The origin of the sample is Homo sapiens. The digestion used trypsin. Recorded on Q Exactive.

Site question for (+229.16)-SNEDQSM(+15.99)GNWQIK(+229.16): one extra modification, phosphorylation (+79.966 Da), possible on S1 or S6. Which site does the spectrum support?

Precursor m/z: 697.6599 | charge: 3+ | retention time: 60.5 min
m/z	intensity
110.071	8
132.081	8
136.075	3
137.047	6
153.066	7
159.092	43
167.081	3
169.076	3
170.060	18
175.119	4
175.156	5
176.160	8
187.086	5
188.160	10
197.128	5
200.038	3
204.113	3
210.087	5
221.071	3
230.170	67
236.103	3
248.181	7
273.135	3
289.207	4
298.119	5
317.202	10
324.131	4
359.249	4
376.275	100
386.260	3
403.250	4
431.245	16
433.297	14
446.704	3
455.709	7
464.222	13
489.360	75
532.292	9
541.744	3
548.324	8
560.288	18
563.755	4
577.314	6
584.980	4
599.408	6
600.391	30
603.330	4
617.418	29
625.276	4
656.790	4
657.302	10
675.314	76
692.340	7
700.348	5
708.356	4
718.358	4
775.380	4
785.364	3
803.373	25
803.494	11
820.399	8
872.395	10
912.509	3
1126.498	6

The peptide is (+229.16)-SNEDQS(+79.97)M(+15.99)GNWQIK(+229.16), with the modification on S6. Ion(s) b3 at 560.288, b4 at 675.314 and b5 at 803.373: match for S6, no match for S1.

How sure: 99%
Annotated peaks: immonium W (159.092); whole tag (230.170); a1 (289.207); b1 (317.202); y1-NH3 (359.249); y1 (376.275); a2 (403.250); b2 (431.245); y2 (489.360); a3 (532.292); b3 (560.288); y3-H2O (599.408); y3-NH3 (600.391); y3 (617.418); b4-H2O (657.302); b4 (675.314); a5 (775.380); b5-H2O (785.364); b5 (803.373); y4 (803.494); b6-H3PO4 (872.395)